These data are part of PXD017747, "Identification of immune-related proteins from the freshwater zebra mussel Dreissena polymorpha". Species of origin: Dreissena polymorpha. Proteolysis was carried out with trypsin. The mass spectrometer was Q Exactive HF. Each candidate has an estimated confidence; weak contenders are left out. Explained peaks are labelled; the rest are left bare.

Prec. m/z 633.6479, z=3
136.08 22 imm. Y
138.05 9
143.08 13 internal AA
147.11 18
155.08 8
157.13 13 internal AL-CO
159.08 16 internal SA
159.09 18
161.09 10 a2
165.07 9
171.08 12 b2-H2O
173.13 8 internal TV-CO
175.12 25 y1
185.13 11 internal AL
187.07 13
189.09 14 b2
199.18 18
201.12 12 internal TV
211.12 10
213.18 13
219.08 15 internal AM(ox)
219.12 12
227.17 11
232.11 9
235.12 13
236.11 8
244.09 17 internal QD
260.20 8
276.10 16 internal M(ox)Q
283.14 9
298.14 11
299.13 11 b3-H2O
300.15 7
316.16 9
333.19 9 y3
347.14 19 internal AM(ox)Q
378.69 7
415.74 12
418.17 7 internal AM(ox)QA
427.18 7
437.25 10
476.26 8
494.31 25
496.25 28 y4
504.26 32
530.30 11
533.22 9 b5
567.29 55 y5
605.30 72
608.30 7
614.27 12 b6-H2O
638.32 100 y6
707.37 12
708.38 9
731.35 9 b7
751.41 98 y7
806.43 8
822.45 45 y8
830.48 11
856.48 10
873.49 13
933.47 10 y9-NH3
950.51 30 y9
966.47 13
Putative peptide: STQDTVVAM(ox)QALAAYSAR (0.99)
Modified residues: oxidation on M9 | Molecular formula: C79H131N23O29S | Calculated mass: 1897.9204 Da | Precursor mass error: +0.8 ppm | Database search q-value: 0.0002 | Protein match: NTR domain-containing protein (DPMN_128611, A0A9D4JWL6) | Organism: Dreissena polymorpha | Neutral mass: 1897.922 Da